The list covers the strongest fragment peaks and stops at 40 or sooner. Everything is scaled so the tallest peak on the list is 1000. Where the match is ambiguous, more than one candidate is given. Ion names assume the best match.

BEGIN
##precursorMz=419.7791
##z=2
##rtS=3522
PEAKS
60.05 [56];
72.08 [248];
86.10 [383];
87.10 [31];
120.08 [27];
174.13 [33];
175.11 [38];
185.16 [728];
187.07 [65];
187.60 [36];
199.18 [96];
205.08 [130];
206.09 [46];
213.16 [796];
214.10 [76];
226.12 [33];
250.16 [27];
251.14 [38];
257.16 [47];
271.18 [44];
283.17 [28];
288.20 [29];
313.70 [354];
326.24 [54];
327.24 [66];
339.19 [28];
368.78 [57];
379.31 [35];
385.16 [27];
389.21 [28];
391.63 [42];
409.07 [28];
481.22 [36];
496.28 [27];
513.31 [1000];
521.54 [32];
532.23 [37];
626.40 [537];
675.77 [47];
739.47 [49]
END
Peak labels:
y4 513.31
b2 213.16
a2 185.16
y5 626.40
imm L/I 86.10
y5^2 313.70
imm V 72.08
b3 326.24
y6 739.47
y4^2 257.16
y2-NH3 271.18
internal PQ 226.12
Suggested sequence: VILPQLR
Certainty: fair
Could also be: -
Precursor neutral mass: 837.544 Da

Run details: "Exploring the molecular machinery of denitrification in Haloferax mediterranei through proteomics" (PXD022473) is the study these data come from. organism=Haloferax mediterranei ATCC 33500. Sample conditions: strain: R-4 (ATCC 33500); material: membrane fraction (detergent micelles); genotype: wild type; treatment: anaerobic with 50 mM nitrate (denitrifying); time: 6 days anaerobic incubation; medium: 20% salt water with 0.5% yeast extract; extract: Triton X-100 solubilised membrane proteins; method: reversed-phase peptide LC, positive ESI QTOF, Auto MS/MS. Enzymatic digestion was performed using trypsin. Tandem mass spectra were obtained by CID.